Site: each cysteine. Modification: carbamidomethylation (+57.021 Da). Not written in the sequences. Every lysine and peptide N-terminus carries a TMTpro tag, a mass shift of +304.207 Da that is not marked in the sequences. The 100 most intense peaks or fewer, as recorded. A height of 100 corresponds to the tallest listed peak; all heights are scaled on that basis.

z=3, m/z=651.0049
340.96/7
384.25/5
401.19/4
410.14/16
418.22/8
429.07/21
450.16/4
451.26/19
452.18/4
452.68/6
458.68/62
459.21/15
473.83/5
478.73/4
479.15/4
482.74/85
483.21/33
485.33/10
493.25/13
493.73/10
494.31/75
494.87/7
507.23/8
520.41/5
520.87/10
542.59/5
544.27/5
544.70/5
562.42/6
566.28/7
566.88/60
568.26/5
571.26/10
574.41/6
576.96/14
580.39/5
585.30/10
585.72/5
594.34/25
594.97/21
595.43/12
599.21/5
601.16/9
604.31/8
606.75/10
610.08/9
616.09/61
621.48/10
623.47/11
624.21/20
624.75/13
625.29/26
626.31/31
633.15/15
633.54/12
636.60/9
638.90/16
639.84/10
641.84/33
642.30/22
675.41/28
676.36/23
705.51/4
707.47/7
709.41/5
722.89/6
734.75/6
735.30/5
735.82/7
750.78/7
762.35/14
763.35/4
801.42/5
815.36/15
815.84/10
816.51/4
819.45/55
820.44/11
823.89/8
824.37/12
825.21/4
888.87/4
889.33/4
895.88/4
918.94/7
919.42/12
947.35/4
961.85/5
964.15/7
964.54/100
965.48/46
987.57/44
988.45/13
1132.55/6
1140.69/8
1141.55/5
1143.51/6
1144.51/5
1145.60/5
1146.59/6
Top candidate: IDATGGPAPCLSNAFR
Posterior probability: 0.99
Competing matches: none in contention
PTMs: only the fixed ones; Formula: C78[13C]7H136N22[15N]2O26S; Calculated mass: 1949.9954 Da; Matched intensity: 41%; Backbone bonds with an ion: 10 of 15; Taxon: Streptomyces formicae; Residues whose order the peaks leave open: D2-A3, P7-A8, P9-C10, N13-A14, F15-R16
What each peak is: {"418.22": "b1", "482.74": "y8(2+)", "485.33": "b8-H2O(2+)", "494.31": "b8(2+)", "507.23": "y4", "566.88": "y10(2+)", "594.34": "y5", "604.31": "b3", "624.21": "y12(2+)", "705.51": "b4", "707.47": "y6", "762.35": "b5", "763.35": "b5 iso1", "815.36": "b14(2+)", "819.45": "b6", "820.44": "b6 iso1", "964.54": "y8", "965.48": "y8 iso1", "987.57": "b8", "988.45": "b8 iso1", "1132.55": "y10"}

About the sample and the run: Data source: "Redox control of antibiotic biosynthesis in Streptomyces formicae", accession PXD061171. Derived from Streptomyces formicae. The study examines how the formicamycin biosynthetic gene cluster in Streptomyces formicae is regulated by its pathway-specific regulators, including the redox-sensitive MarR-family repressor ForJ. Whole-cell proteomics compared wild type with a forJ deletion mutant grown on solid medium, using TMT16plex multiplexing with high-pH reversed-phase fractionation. Recorded for this sample: material: whole-cell biomass; medium: SFM agar; time: 5 days growth. The proteins had been digested by trypsin. How were the spectra acquired? On Orbitrap Eclipse, using CID. Fragments were measured at unit resolution, so match them within 0.5 m/z.